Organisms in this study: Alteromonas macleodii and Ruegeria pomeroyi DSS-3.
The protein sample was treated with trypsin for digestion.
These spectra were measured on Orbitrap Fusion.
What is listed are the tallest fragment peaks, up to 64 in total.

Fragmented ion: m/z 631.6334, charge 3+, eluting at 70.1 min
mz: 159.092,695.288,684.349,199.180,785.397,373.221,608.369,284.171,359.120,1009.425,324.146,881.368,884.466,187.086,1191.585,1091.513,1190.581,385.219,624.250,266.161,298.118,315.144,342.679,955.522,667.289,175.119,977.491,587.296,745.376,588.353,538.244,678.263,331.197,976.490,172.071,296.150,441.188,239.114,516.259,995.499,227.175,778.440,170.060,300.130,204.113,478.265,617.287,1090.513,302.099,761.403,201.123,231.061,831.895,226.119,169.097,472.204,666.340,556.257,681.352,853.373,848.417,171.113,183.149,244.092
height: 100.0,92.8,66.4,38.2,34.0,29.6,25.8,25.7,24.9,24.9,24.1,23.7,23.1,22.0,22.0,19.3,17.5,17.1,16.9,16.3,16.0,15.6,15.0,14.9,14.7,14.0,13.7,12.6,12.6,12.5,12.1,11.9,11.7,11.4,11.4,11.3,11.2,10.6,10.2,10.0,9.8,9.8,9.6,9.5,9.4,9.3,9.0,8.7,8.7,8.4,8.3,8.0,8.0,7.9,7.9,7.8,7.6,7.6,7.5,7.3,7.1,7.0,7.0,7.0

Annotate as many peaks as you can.
- 284.171: y2
- 385.219: y3
- 516.259: y4
- 587.296: y5
- 684.349: y6
- 342.679: y6 2+
- 785.397: y7
- 884.466: y8
- 324.146: b2
- 624.250: b5
- 695.288: b6
- 881.368: b7
- 441.188: b7 2+
- 1009.425: b8
- 266.161: y2-H2O
- 666.340: y6-H2O
- 995.499: y9-NH3
- 678.263: b6-NH3
- 296.150: a2
- 667.289: a6
- 853.373: a7
- 169.097: internal PA
- 172.071: internal NG
- 201.123: internal VT
- 239.114: internal TH
- 244.092: internal EN
- 315.144: internal WQ
- 538.244: internal PAMTH
- 159.092: immonium W

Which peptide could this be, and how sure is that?
1) HWENGAWQVTPAMTHK (confidence 0.99)